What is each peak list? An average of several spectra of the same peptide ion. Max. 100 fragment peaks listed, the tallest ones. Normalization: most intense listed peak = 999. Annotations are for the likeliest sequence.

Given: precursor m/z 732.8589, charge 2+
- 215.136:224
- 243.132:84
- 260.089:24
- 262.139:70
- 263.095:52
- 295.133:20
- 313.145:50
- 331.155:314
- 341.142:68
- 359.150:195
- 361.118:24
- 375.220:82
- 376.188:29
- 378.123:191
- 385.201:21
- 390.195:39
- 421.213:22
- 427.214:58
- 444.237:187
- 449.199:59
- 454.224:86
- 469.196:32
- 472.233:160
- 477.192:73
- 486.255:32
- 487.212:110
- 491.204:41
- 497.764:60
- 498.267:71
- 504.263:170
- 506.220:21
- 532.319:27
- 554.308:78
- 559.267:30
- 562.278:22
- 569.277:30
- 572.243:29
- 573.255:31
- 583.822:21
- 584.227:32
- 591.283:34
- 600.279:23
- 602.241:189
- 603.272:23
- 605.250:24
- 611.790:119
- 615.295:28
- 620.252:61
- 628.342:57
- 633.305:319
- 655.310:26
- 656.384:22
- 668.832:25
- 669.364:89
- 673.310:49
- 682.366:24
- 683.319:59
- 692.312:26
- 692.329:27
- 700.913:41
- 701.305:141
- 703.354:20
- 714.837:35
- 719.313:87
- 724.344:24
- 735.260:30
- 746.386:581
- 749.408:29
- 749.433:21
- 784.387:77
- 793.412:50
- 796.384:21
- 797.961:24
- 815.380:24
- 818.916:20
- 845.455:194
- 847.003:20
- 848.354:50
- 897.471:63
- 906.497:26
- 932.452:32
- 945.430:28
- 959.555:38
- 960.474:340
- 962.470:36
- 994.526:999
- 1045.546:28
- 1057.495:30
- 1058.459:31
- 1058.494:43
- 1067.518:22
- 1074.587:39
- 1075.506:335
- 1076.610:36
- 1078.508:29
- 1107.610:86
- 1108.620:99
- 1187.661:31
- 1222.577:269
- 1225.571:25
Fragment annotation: {"215.14": "a2", "243.13": "b2", "262.14": "y2", "263.10": "internal FD", "375.22": "y3", "376.19": "internal LFD", "378.12": "internal FDD", "390.20": "b3", "472.23": "y8-NH3++", "477.19": "internal FDDV", "486.26": "y4-H2O", "487.21": "b4-H2O", "491.20": "internal LFDD", "504.26": "y4", "602.24": "b5-H2O", "603.27": "y10-NH3++", "611.79": "y10++", "615.30": "y5-H2O", "620.25": "b5", "633.31": "y5", "701.31": "b6-H2O", "719.31": "b6", "724.34": "p-NH3++", "746.39": "y6", "845.46": "y7", "960.47": "y8", "1057.50": "y9-H2O", "1075.51": "y9", "1222.58": "y10"}
Plausible peptides:
- ELFDDVIEELDK: high, 99%
Mods: none | Elemental formula: C65H101N13O25 | Matched intensity: 49% | Order taken from the database: E1-L2, D11-K12

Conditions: Taxon: Zea mays. How were the ions fragmented? By CID.